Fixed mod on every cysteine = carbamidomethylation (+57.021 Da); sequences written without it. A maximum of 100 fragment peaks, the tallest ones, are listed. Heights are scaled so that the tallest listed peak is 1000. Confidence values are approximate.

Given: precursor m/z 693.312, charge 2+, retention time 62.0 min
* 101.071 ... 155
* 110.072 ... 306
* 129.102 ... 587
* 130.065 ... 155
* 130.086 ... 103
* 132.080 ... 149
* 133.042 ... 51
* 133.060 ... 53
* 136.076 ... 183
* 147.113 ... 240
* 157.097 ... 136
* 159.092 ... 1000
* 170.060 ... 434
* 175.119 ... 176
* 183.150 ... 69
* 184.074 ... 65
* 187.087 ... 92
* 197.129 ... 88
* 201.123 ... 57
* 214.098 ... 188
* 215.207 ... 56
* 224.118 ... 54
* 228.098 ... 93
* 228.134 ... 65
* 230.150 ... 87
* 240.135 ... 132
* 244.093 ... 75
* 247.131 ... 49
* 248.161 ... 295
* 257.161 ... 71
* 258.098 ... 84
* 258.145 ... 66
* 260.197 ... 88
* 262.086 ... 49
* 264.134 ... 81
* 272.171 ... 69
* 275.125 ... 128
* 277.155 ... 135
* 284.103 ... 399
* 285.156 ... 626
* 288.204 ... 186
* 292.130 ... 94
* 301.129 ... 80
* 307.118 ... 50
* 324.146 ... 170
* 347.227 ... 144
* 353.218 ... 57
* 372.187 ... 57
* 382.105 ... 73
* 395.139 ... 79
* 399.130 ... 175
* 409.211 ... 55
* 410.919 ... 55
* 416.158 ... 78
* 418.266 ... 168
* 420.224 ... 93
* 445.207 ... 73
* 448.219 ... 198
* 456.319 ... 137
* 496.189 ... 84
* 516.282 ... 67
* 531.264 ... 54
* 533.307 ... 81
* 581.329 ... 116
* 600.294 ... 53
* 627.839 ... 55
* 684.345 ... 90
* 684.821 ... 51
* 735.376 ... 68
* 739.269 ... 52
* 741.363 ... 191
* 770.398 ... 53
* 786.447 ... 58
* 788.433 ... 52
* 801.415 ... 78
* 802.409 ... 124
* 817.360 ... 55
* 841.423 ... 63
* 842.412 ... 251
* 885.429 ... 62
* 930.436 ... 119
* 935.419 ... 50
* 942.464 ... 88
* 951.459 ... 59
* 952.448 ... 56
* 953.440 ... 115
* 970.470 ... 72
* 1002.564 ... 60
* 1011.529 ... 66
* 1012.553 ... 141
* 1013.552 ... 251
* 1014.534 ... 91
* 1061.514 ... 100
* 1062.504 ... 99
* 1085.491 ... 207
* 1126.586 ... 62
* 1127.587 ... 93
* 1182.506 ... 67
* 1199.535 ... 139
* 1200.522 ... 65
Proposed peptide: WNDQTCYAVTK
Conf.: secure, 99%
Lower-ranked matches: none
Formula: C60H88N16O20S
Bonds covered: 10 of 10
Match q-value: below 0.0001
Residues whose order the peaks leave open: none
Annotation:
mz,ion
101.071,Q immonium
129.102,y1-18
130.086,y1-17
133.042,C(cam) immonium
136.076,Y immonium
147.113,y1
159.092,W immonium
230.150,y2-18
248.161,y2
284.103,b2-17
301.129,b2
347.227,y3
395.139,int CYA
399.130,b3-17
416.158,b3
418.266,y4
496.189,int TCYA
581.329,y5
741.363,y6
842.412,y7
952.448,y8-18
953.440,y8-17
970.470,y8
1085.491,y9
1182.506,y10-17
1199.535,y10

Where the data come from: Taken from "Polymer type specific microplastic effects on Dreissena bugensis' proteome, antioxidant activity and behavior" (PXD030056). The material is from Dreissena rostriformis bugensis. Conditions of this sample: material: digestive gland. Enzyme used for proteolysis: trypsin. Note that the instrument was Q Exactive HF-X.